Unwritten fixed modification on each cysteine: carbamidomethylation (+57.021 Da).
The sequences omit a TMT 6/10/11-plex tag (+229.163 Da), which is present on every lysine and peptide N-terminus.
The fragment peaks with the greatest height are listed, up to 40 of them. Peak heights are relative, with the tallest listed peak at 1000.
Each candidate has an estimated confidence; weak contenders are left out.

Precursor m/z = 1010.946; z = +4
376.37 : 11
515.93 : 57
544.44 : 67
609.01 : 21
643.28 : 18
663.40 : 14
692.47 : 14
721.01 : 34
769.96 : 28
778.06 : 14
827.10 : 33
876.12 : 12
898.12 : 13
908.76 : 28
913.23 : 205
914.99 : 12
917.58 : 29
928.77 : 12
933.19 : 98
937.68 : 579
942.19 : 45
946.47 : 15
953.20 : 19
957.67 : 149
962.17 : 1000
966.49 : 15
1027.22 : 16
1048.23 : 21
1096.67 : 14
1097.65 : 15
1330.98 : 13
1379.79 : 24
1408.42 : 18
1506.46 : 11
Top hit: WKQEPS[Phospho]EDEQEQGT[Phospho]S[Phospho]AES[Phospho]EPEQKK [0.85]; or another sequence or form [0.15]
Mods: phosphorylation on S6, phosphorylation on T14, phosphorylation on S15 and phosphorylation on S18 | Chemical formula: C148[13C]16H262N36[15N]4O69P4 | Calculated mass: 4039.7591 Da | Intensity explained: 16% | Bond coverage: 4 of 23 | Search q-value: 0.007 | Taxon: Homo sapiens | Residues whose order the peaks leave open: W1-E4, P5-D8, E9-S18, P20-K24
Assigned peaks:
ion	m/z
b4++	515.93
y5++	544.44
y6++	609.01
b8-H3PO4++	721.01
b8++	769.96
y10-H3PO4++	827.10
y11-H3PO4++	917.58
y11-H2O++	957.67

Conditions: The sample originates from Homo sapiens. Conditions of this sample: strain: HEK293T; material: cells; extract: phosphopeptide enrichment (Fe-NTA); fraction: 5. The enzyme used for digestion was trypsin. Fragmentation: CID; instrument: Orbitrap Fusion Lumos. Fragments were measured at unit resolution, so match them within 0.5 m/z.